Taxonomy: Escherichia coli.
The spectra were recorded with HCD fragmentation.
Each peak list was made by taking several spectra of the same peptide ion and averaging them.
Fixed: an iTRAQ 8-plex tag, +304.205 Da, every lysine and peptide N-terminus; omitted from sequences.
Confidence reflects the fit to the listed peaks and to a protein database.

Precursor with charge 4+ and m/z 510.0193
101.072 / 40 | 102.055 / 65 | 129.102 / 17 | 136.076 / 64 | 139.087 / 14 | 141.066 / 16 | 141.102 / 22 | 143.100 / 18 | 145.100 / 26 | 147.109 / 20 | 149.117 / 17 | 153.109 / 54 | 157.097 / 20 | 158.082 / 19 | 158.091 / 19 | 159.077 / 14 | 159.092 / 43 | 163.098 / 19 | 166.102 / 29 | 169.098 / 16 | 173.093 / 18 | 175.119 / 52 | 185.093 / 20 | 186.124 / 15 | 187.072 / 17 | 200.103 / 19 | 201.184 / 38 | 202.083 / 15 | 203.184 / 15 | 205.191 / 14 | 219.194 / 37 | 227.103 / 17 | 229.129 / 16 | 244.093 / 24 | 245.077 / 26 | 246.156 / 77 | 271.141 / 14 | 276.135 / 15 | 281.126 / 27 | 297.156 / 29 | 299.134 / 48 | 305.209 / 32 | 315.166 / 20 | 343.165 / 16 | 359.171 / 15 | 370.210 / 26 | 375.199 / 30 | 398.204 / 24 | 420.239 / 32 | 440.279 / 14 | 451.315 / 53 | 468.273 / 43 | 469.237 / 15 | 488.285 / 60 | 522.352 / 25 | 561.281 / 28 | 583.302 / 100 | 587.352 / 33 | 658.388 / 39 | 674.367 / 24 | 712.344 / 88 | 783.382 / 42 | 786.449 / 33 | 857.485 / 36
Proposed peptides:
1. YDEAPSNVAQAVIEAR, almost certain
Modifications: only the fixed ones
Elemental formula: C81[13C]7H141N24[15N]O30
Monoisotopic mass: 2036.0481 Da
Matched intensity: 62%
Marked peaks:
101.072  immonium Q
102.055  immonium E
136.076  immonium Y
141.102  internal AP-CO
157.097  internal PS-CO
158.091  y1-NH3
169.098  internal AP
175.119  y1
185.093  internal PS
200.103  internal AQ
202.083  internal SN
229.129  y2-NH3
245.077  internal DE
246.156  y2
271.141  internal AQA
281.126  internal PSN-H2O
299.134  internal PSN
305.209  whole tag
370.210  internal VAQA
375.199  y3
398.204  internal PSNV
420.239  y8-H2O 2+
440.279  a1
468.273  b1
469.237  internal PSNVA
488.285  y4
583.302  b2
587.352  y5
658.388  y6
712.344  b3
783.382  b4
786.449  y7
857.485  y8